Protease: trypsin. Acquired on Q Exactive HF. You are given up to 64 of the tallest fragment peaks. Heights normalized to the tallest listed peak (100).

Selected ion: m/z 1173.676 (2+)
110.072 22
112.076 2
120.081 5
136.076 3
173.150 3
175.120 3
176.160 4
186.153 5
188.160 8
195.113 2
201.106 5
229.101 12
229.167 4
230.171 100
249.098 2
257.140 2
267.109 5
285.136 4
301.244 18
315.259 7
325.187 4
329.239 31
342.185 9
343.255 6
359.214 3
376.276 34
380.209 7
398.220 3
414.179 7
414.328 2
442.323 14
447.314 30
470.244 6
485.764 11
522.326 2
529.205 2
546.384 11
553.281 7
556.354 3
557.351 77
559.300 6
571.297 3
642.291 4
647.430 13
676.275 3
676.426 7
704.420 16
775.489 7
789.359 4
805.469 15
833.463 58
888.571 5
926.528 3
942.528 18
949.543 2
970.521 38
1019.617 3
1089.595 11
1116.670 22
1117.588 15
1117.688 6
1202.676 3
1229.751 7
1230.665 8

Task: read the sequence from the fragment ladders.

Precursor record: m/z 1173.676 | charge 2+ | neutral mass 2345.337 Da.

The y ions, taken from the C-terminus, build up from water plus a proton (19.018):
y1 376.276: +357.258 = K(+229.16)
y2 447.314: +71.038 = A
y3 546.384: +99.070 = V
y4 647.430: +101.046 = T
y5 775.489: +128.059 = Q
y6 888.571: +113.082 = L/I
y7 1019.617: +131.046 = M
y8 1116.670: +97.053 = P
y9 1229.751: +113.081 = L/I
Last y ion to MH+: 1116.59 = an unread stretch

b ladder as read from the N-terminus, with a proton (1.007) as the base:
b1 329.239: +328.232 = V with the terminal +229.16
b2 442.323: +113.084 = L/I
b3 557.351: +115.028 = D
b4 704.420: +147.069 = F
b5 833.463: +129.043 = E
b6 970.521: +137.058 = H
b7 1117.588: +147.067 = F
b8 1230.665: +113.077 = L/I

Sequence matched: [TMT6plex]-VLDFEHFLPMLQTVAK[TMT6plex] (theoretical mass 2345.322 Da). Note that the steps do not separate L from I.

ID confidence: 99%
Fragment annotation: [(376.276, "y1"), (447.314, "y2"), (546.384, "y3"), (647.430, "y4"), (775.489, "y5"), (888.571, "y6"), (1019.617, "y7"), (1116.670, "y8"), (1229.751, "y9"), (329.239, "b1"), (442.323, "b2"), (557.351, "b3"), (704.420, "b4"), (833.463, "b5"), (970.521, "b6"), (1117.588, "b7"), (1230.665, "b8"), (301.244, "a1"), (414.328, "a2"), (676.426, "a4"), (805.469, "a5"), (942.528, "a6"), (1089.595, "a7"), (1202.676, "a8"), (201.106, "int PM-CO"), (229.101, "int PM"), (249.098, "int EH-H2O"), (257.140, "int HF-CO"), (267.109, "int EH"), (285.136, "int HF"), (342.185, "int LPM"), (398.220, "int HFL"), (414.179, "int FEH"), (470.244, "int PMLQ"), (529.205, "int DFEH"), (110.072, "immonium H"), (120.081, "immonium F"), (230.171, "cleaved tag")]